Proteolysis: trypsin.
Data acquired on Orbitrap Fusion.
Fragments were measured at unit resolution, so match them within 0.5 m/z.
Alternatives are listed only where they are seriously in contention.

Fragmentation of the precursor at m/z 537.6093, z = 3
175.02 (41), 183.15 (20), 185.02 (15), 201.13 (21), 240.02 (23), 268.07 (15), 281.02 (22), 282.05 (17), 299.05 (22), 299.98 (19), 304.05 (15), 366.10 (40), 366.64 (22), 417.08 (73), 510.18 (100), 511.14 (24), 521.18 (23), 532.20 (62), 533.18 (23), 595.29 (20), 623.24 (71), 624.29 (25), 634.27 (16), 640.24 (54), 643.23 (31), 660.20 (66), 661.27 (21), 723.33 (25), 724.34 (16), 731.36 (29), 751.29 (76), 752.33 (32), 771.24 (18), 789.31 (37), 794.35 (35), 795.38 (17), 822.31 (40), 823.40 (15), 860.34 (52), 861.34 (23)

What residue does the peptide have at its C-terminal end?
Arginine (R).

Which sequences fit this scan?
(-17.03)-QRIELQAEQDIER - very strong

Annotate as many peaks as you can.
175.02 is y1, 304.05 is y2, 417.08 is y3, 532.20 is y4, 660.20 is y5, 789.31 is y6, 860.34 is y7, 268.07 is b2, 510.18 is b4, 623.24 is b5, 751.29 is b6, 822.31 is b7, 643.23 is y5-NH3, 771.24 is y6-H2O, 240.02 is a2, 595.29 is a5, 511.14 is b4 iso1, 533.18 is y4 iso1, 624.29 is b5 iso1, 661.27 is y5 iso1, 752.33 is b6 iso1, 823.40 is b7 iso1, 861.34 is y7 iso1

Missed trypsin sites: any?
1, namely after R2.

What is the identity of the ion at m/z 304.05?
The peak at m/z 304.05 is y2: the last 2 residues (ER), charge 1+.

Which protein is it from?
ATP synthase subunit b (atpF, Q112Z4), residues 105 to 117.